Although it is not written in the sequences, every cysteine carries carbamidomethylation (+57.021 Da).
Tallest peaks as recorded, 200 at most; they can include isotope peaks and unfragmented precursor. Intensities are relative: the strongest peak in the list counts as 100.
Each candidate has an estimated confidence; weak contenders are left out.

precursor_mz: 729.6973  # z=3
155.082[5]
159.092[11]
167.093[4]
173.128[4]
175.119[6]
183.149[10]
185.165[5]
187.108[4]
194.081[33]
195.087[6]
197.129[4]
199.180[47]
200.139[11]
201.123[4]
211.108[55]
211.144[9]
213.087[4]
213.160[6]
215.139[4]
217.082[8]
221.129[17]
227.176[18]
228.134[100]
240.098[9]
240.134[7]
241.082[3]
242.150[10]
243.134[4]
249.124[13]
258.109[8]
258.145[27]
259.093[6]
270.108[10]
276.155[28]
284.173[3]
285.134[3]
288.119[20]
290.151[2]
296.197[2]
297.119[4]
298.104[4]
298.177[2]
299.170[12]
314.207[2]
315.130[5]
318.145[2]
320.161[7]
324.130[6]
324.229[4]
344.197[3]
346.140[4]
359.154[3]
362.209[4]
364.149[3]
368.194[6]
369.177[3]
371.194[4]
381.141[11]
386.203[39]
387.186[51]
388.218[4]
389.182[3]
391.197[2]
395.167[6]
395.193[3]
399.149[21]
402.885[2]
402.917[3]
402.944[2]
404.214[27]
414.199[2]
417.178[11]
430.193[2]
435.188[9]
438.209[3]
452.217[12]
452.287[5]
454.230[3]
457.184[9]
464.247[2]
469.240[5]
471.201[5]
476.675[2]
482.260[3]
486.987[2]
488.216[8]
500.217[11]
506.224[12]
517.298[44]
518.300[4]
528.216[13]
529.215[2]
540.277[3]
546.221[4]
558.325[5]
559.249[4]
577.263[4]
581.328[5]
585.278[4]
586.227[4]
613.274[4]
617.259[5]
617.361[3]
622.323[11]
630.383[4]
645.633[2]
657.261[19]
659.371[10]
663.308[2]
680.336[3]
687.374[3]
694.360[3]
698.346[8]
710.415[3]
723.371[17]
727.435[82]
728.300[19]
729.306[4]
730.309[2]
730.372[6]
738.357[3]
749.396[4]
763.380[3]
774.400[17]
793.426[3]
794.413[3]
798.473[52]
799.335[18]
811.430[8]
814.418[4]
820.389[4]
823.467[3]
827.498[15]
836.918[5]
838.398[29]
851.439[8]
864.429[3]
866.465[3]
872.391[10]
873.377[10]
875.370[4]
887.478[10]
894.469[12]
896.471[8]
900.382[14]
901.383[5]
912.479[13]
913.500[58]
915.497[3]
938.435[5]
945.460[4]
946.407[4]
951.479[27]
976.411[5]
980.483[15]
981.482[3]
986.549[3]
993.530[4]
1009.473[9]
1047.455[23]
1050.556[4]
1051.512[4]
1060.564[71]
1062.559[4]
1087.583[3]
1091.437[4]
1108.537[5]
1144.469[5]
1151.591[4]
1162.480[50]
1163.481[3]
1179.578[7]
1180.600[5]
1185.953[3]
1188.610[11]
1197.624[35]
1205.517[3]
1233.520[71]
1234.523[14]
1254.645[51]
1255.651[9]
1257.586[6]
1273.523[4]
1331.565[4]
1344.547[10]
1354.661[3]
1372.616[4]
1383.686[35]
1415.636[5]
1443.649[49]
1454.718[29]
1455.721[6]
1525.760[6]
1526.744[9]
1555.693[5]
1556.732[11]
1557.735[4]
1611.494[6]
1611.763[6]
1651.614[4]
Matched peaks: y2+ +EK = 276.155 | y3+ +Q = 404.214 | y4+ +I = 517.298 | y5+ +I = 630.383 | y6+ +P = 727.435 | y7+ +A = 798.473 | y8+ +D = 913.500 | y9+ +F = 1060.564 | y10+ +H = 1197.624 | y11+ +G = 1254.645 | y12+ +E = 1383.686 | y13+ +A = 1454.718 | y14+ +A = 1525.760 | y14++ = 763.380 | y15++ +F = 836.918 | y18++ +ADT = 980.483 | b2+ +VQ = 228.134 | b3+ +A = 299.170 | b4+ +D = 414.199 | y2-H2O+ = 258.145 | y3-H2O+ = 386.203 | y3-NH3+ = 387.186 | y6-NH3+ = 710.415 | y8-NH3+ = 896.471 | y10-NH3+ = 1180.600 | b2-NH3+ = 211.108 | a2+ = 200.139 | int(GH-CO) = 167.093 | int(PI-CO) = 183.149 | int(GH) = 195.087 | int(II-CO) = 199.180 | int(PI) = 211.144 | int(DT) = 217.082 | int(TF-CO) = 221.129 | int(II) = 227.176 | int(QE-H2O) = 240.098 | int(IQ) = 242.150 | int(TF) = 249.124 | int(QE) = 258.109 | int(ADT-H2O) = 270.108 | int(HF) = 285.134 | int(ADT) = 288.119 | int(FAA) = 290.151 | int(QAD) = 315.130 | int(TFA) = 320.161 | int(EGH) = 324.130 | int(PII) = 324.229 | int(DTF-H2O) = 346.140 | int(DTF) = 364.149 | int(IQE) = 371.194 | int(TFAA) = 391.197 | int(AEGH) = 395.167 | int(ADTF) = 435.188 | int(PIIQ) = 452.287 | int(GHFD) = 457.184 | int(EGHF) = 471.201 | int(PIIQE) = 581.328 | y4+ M+1 = 518.300 | y11+ M+1 = 1255.651 | y13+ M+1 = 1455.721
Likeliest peptide: VQADTFAAEGHFDAPIIQEK
Reliability: almost certain, 99%
Bonds covered: 17 of 19; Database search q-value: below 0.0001; Source protein: Spectrin alpha chain (A0A5K4F8H0); Position in protein: 741-760; Protein's organism: Schistosoma mansoni; Order not fixed by the main ion series: V1-Q2, E19-K20

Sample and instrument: The sample under study is from Schistosoma mansoni. Sample details: material: esophageal fragment; time: adult, 45 days after mouse infection. Enzymatic digestion was performed using trypsin.